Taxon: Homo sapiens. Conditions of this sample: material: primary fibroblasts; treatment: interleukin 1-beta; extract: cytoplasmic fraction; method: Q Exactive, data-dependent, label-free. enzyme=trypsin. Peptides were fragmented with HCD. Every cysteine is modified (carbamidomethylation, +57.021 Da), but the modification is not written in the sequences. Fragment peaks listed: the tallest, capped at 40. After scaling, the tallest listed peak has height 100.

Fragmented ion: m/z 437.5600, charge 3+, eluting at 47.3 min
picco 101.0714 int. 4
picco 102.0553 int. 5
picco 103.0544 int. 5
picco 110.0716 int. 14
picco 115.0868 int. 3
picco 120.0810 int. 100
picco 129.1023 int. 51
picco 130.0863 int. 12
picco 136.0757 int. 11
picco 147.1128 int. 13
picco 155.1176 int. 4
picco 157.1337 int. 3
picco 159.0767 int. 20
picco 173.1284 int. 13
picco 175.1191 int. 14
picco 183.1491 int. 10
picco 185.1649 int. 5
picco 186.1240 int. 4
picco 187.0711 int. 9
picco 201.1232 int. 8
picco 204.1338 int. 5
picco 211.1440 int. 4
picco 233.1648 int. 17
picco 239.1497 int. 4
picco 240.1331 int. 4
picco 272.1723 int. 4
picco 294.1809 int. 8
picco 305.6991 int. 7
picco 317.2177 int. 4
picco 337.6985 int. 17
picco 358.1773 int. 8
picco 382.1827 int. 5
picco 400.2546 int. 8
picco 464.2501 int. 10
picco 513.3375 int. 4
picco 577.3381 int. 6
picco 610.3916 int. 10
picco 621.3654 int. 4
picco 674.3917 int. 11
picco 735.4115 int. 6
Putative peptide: FLN[Deamidated]AENAQKFK (0.85)
Modified residues: deamidation on N3
Formula: C60H91N15O18
Protein: Ran-specific GTPase-activating protein (RANBP1, P43487)
Position in protein: 142-152
Peak labels:
picco 101.0714 int. 4 <immonium Q>
picco 102.0553 int. 5 <immonium E>
picco 103.0544 int. 5 <n/a>
picco 110.0716 int. 14 <n/a>
picco 115.0868 int. 3 <n/a>
picco 120.0810 int. 100 <immonium F>
picco 129.1023 int. 51 <y1-H2O>
picco 130.0863 int. 12 <y1-NH3>
picco 136.0757 int. 11 <n/a>
picco 147.1128 int. 13 <y1>
picco 155.1176 int. 4 <n/a>
picco 157.1337 int. 3 <n/a>
picco 159.0767 int. 20 <n/a>
picco 173.1284 int. 13 <n/a>
picco 175.1191 int. 14 <n/a>
picco 183.1491 int. 10 <n/a>
picco 185.1649 int. 5 <n/a>
picco 186.1240 int. 4 <n/a>
picco 187.0711 int. 9 <n/a>
picco 201.1232 int. 8 <n/a>
picco 204.1338 int. 5 <n/a>
picco 211.1440 int. 4 <n/a>
picco 233.1648 int. 17 <a2>
picco 239.1497 int. 4 <n/a>
picco 240.1331 int. 4 <n/a>
picco 272.1723 int. 4 <n/a>
picco 294.1809 int. 8 <y2>
picco 305.6991 int. 7 <n/a>
picco 317.2177 int. 4 <n/a>
picco 337.6985 int. 17 <n/a>
picco 358.1773 int. 8 <b3-H2O>
picco 382.1827 int. 5 <n/a>
picco 400.2546 int. 8 <n/a>
picco 464.2501 int. 10 <n/a>
picco 513.3375 int. 4 <n/a>
picco 577.3381 int. 6 <n/a>
picco 610.3916 int. 10 <n/a>
picco 621.3654 int. 4 <y5>
picco 674.3917 int. 11 <n/a>
picco 735.4115 int. 6 <y6>